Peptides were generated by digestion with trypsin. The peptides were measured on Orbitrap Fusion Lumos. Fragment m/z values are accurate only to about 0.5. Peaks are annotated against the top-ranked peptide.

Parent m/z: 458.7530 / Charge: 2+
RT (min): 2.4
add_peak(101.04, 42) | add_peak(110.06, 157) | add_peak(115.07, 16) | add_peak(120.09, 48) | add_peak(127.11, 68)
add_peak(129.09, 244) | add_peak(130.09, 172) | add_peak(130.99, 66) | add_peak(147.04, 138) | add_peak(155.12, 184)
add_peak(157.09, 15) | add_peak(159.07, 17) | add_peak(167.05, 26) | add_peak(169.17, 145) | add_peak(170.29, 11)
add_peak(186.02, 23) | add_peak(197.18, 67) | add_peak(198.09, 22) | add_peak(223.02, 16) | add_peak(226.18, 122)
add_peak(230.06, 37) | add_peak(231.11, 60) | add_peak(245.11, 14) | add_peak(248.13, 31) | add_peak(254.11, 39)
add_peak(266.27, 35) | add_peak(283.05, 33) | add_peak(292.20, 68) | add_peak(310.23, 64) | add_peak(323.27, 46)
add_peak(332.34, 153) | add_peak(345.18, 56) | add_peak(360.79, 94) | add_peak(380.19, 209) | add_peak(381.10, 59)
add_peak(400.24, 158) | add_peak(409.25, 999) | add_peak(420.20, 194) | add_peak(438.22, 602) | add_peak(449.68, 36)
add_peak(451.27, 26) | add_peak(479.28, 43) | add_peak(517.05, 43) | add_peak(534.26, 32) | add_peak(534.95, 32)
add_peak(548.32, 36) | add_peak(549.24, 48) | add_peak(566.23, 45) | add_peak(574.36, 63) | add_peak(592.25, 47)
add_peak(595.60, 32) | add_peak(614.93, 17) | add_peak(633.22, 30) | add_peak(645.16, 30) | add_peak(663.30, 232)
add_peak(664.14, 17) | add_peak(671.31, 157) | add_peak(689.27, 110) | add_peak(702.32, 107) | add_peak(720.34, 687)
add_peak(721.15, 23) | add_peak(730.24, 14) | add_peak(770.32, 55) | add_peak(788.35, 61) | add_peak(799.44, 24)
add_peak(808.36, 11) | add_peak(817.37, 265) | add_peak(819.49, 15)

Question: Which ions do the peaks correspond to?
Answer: 147.04 y1 | 438.22 y4 | 566.23 y5 | 663.30 y6 | 332.34 y6++ | 720.34 y7 | 360.79 y7++ | 817.37 y8 | 409.25 y8++ | 197.18 b2 | 254.11 b3 | 479.28 b5 | 633.22 b7 | 770.32 b8 | 129.09 y1-H2O | 420.20 y4-H2O | 549.24 y5-NH3 | 702.32 y7-H2O | 169.17 a2 | 226.18 a3 | 451.27 a5 | 449.68 precursor-H2O++ | 110.06 immonium H | 664.14 y6 isotope | 721.15 y7 isotope

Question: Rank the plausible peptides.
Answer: VPGPQPGHK
ID confidence: very high, 99%

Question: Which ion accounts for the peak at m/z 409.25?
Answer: The ion at m/z 409.25 is y8++, corresponding to the last 8 residues (PGPQPGHK), charge 2+.

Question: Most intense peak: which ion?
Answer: The ion at m/z 409.25 is y8++, corresponding to the last 8 residues (PGPQPGHK), charge 2+.

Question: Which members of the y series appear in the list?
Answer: y1, y4, y5, y6, y7 and y8.

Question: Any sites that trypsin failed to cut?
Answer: Zero missed sites.